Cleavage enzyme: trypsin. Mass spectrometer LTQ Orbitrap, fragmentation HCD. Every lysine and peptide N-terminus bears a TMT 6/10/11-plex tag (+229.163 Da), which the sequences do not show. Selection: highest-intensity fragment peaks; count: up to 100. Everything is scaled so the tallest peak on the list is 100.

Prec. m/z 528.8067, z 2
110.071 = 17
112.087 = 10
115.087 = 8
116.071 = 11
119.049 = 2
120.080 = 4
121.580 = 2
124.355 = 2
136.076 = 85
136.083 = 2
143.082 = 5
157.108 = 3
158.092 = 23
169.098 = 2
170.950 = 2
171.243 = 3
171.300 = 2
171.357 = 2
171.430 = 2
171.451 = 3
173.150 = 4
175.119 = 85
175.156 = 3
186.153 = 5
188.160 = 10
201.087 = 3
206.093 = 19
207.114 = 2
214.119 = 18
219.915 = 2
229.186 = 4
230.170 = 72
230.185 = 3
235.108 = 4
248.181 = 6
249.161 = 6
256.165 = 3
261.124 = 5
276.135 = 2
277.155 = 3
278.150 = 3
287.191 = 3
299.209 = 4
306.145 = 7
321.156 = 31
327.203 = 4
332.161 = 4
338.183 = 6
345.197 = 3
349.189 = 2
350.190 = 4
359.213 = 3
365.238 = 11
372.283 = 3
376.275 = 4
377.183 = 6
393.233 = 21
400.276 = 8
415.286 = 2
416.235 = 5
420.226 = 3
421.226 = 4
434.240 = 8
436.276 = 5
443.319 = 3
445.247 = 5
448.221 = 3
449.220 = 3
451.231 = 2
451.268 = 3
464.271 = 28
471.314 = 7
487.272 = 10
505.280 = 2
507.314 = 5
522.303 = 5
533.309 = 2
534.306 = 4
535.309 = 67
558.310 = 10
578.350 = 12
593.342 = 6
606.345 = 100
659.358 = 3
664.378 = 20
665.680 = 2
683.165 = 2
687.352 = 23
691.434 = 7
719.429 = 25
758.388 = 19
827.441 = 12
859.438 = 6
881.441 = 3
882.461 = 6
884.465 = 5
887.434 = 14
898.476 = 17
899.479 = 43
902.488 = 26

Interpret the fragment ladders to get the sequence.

The neutral mass is 1055.599 Da for the 2+ precursor at m/z 528.8067.

y series read C-terminus first; origin at water plus a proton (19.018):
y1 175.119: +156.101 = R
y2 338.183: +163.064 = Y
y3 451.268: +113.085 = L/I
y4 522.303: +71.035 = A
y5 593.342: +71.039 = A
y6 664.378: +71.036 = A
Step from the last y ion to MH+: 392.23 = Y with the terminal +229.16

Start at 1.007 (a proton) and follow the b series from the N-terminus:
b1 393.233: +392.226 = Y with the terminal +229.16
b2 464.271: +71.038 = A
b3 535.309: +71.038 = A
b4 606.345: +71.036 = A
b5 719.429: +113.084 = L/I
Gap between the last b ion and the whole peptide (MH+, less water): 319.17 = a gap, perhaps R + Y

The spectrum is assigned to YAAALYR, calculated mass 1055.597 Da. The ladders do not distinguish L from I.

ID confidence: very strong
Peak labels:
* 112.087 = Imm-R-NH3
* 115.087 = int. AA-CO
* 136.076 = Imm-Y
* 143.082 = int. AA
* 157.108 = y1-H2O
* 158.092 = y1-NH3
* 175.119 = y1
* 214.119 = int. AAA
* 230.170 = cleaved tag
* 249.161 = int. LY-CO
* 256.165 = int. AAL
* 277.155 = int. LY
* 321.156 = y2-NH3
* 327.203 = int. AAAL
* 338.183 = y2
* 365.238 = a1
* 393.233 = b1
* 434.240 = y3-NH3
* 436.276 = a2
* 451.268 = y3
* 464.271 = b2
* 505.280 = y4-NH3
* 507.314 = a3
* 522.303 = y4
* 535.309 = b3
* 578.350 = a4
* 593.342 = y5
* 606.345 = b4
* 664.378 = y6
* 691.434 = a5
* 719.429 = b5